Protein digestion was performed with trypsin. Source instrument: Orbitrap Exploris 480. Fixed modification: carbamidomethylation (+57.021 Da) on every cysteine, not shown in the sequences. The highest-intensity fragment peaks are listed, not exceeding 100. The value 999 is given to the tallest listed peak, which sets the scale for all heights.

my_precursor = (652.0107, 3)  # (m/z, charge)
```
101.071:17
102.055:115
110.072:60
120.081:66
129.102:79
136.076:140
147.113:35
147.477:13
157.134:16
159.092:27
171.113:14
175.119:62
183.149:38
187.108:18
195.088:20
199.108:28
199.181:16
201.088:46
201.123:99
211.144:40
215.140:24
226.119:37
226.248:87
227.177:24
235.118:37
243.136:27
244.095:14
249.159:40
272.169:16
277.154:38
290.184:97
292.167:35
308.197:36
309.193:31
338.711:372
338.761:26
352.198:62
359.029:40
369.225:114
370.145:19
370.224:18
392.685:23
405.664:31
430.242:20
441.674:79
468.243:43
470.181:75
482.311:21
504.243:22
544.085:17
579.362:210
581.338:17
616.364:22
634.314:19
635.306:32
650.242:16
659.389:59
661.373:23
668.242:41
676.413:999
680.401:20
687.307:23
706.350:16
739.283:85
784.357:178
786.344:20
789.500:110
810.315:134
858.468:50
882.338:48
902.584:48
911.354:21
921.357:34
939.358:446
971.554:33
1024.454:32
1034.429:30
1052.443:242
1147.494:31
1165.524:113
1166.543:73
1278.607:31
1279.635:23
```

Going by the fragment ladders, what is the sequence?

A neutral mass of 1953.010 Da follows from the precursor at m/z 652.0107 with charge 3+.

y-ion series, C-terminus onward, starting at 19.018 (water plus a proton):
y1 175.119: +156.101 = R
y2 272.169: +97.050 = P
y3 369.225: +97.056 = P
y4 482.311: +113.086 = L/I
y5 579.362: +97.051 = P
y6 676.413: +97.051 = P
y7 789.500: +113.087 = L/I
y8 902.584: +113.084 = L/I
Step from the last y ion to MH+: 1051.43 = a gap that this step does not resolve

Stepping through the b ions from the N-terminus, beginning from a proton (1.007):
b2 195.088: +194.081 = a gap (could be G + H, in either order)
b? 668.242: +473.154 = a gap that this step does not resolve
b? 739.283: +71.041 = A
b? 810.315: +71.032 = A
b? 939.358: +129.043 = E
b? 1052.443: +113.085 = L/I
b? 1165.524: +113.081 = L/I
b? 1278.607: +113.083 = L/I

Sequence with mass gaps: [gap 194.081][gap 473.154]AAELLLPPLPPR. L is written for L/I.

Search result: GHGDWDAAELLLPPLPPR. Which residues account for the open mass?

GH weighs 194.080, for the gap of 194.081.
GDWD weighs 473.155, for the gap of 473.154.
Its calculated mass is 1953.011 Da, and the precursor gives 1953.010.

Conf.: confident, 99%
Fragment matches:
102.055	Imm-E
110.072	Imm-H
159.092	Imm-W
175.119	y(1)
183.149	int. LP-CO
195.088	b(2)
199.181	int. LL-CO
201.088	int. AE
211.144	int. LP
215.140	int. EL-CO
227.177	int. LL
243.136	int. EL
272.169	y(2)
290.184	y(5)++
308.197	int. LPP
338.711	y(6)++
352.198	y(3)-NH3
369.225	y(3)
370.145	b(7)++
405.664	b(8)++
470.181	b(9)++
482.311	y(4)
579.362	y(5)
659.389	y(6)-NH3
668.242	b(6)
676.413	y(6)
739.283	b(7)
789.500	y(7)
810.315	b(8)
902.584	y(8)
921.357	b(9)-H2O
939.358	b(9)
1024.454	a(10)
1034.429	b(10)-H2O
1052.443	b(10)
1165.524	b(11)
1278.607	b(12)